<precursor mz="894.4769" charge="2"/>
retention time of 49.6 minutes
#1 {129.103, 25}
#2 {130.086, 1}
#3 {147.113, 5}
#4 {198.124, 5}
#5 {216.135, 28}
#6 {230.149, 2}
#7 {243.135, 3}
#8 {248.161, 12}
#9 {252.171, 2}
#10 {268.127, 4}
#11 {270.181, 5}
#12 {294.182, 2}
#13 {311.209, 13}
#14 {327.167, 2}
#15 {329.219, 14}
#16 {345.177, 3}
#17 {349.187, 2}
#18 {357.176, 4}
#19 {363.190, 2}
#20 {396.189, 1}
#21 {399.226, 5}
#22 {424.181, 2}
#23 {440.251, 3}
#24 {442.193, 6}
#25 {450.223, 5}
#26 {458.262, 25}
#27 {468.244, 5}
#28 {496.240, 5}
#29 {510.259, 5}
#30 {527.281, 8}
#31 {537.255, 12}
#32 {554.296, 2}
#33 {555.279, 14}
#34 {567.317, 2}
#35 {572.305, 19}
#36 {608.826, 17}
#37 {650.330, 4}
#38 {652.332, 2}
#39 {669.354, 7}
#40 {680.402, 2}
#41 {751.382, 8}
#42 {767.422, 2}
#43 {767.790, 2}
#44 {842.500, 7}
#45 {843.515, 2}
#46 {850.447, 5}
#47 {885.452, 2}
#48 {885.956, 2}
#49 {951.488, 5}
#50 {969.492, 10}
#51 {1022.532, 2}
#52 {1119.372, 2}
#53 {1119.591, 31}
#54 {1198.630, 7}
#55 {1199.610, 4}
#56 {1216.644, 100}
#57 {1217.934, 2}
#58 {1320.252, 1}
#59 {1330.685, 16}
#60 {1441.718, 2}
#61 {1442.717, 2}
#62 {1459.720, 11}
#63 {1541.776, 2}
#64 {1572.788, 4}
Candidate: SKIENPPATVTLSSDTK (prob. 0.99)
Calculated mass: 1786.9313 Da
Intensity explained: 83%
Protein match: Mitotic checkpoint serine/threonine-protein kinase bub-1 (bub-1, Q21776)
Order taken from the database: S1-K2
Fragment ions: 129.103 = y1-H2O, 130.086 = y1-NH3, 147.113 = y1, 198.124 = b2-H2O, 216.135 = b2, 230.149 = y2-H2O, 243.135 = internal IE, 248.161 = y2, 311.209 = b3-H2O, 329.219 = b3, 345.177 = y3-H2O, 357.176 = internal IEN, 363.190 = y3, 440.251 = b4-H2O, 450.223 = y4, 458.262 = b4, 537.255 = y5, 554.296 = b5-H2O, 555.279 = b5-NH3, 567.317 = internal PPATVT, 572.305 = b5, 608.826 = y12^2, 650.330 = y6, 652.332 = b6-NH3, 669.354 = b6, 751.382 = y7, 850.447 = y8, 885.956 = p-NH3^2, 951.488 = y9, 1022.532 = y10, 1119.591 = y11, 1198.630 = y12-H2O, 1199.610 = y12-NH3, 1216.644 = y12, 1330.685 = y13, 1441.718 = y14-H2O, 1442.717 = y14-NH3, 1459.720 = y14, 1572.788 = y15

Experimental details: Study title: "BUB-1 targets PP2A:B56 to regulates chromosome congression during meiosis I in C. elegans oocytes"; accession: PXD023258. Taxon: Caenorhabditis elegans. Sample details: material: embryo extract; genotype: endogenous GFP-tagged BUB-1; treatment: GFP nanobody pull-down. Cleaved with trypsin. Recorded on Q Exactive Plus.